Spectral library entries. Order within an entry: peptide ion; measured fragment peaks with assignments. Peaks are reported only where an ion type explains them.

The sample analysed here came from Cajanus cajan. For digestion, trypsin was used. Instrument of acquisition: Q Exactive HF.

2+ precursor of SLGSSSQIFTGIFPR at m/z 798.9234
173.128 | 52.1% = a(2)
175.119 | 19.8% = y(1)
201.123 | 22.6% = b(2)
216.098 | 3.4% = internal SQ
255.145 | 10.1% = y(2)-NH3
258.145 | 8.6% = b(3)
261.159 | 2.7% = internal IF
272.172 | 18.9% = y(2)
327.166 | 3.4% = b(4)-H2O
402.213 | 4.0% = y(3)-NH3
414.200 | 3.6% = b(5)-H2O
419.240 | 24.1% = y(3)
532.320 | 2.7% = y(4)
589.347 | 25.5% = y(5)
690.392 | 33.1% = y(6)
837.461 | 100.0% = y(7)
950.546 | 57.4% = y(8)
1061.583 | 7.8% = y(9)-NH3
1078.607 | 30.7% = y(9)
1165.636 | 39.4% = y(10)
1252.671 | 29.9% = y(11)
1321.698 | 2.3% = y(12)-H2O
1339.701 | 16.2% = y(12)
1396.718 | 36.9% = y(13)
Confidence: 99%

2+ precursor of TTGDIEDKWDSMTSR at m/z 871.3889
175.108 | 18.8% = a(2)
175.119 | 17.7% = y(1)
185.092 | 12.6% = b(2)-H2O
203.103 | 19.2% = b(2)
243.134 | 4.6% = internal IE
244.130 | 4.6% = internal DK
274.104 | 26.1% = internal TGD
286.140 | 4.5% = internal GDI
357.141 | 20.3% = b(4)-H2O
363.198 | 9.1% = y(3)
375.151 | 42.5% = b(4)
460.241 | 15.0% = a(5)
488.236 | 4.5% = b(5)
494.239 | 5.0% = y(4)
505.742 | 4.7% = y(8)(2+)
563.257 | 9.5% = y(9)(2+)
581.272 | 91.8% = y(5)
618.770 | 5.2% = y(10)-H2O(2+)
684.318 | 16.7% = y(11)(2+)
696.299 | 52.1% = y(6)
732.309 | 9.4% = b(7)
770.341 | 27.3% = y(13)(2+)
820.866 | 9.8% = y(14)(2+)
862.387 | 14.6% = precursor-H2O(2+)
864.372 | 4.9% = y(7)-H2O
882.378 | 100.0% = y(7)
1010.472 | 70.7% = y(8)
1107.488 | 5.0% = y(9)-H2O
1125.498 | 71.2% = y(9)
1161.511 | 8.1% = b(10)
1236.529 | 18.5% = y(10)-H2O
1254.543 | 86.2% = y(10)
1367.627 | 15.2% = y(11)
1539.670 | 24.7% = y(13)
Confidence: 99%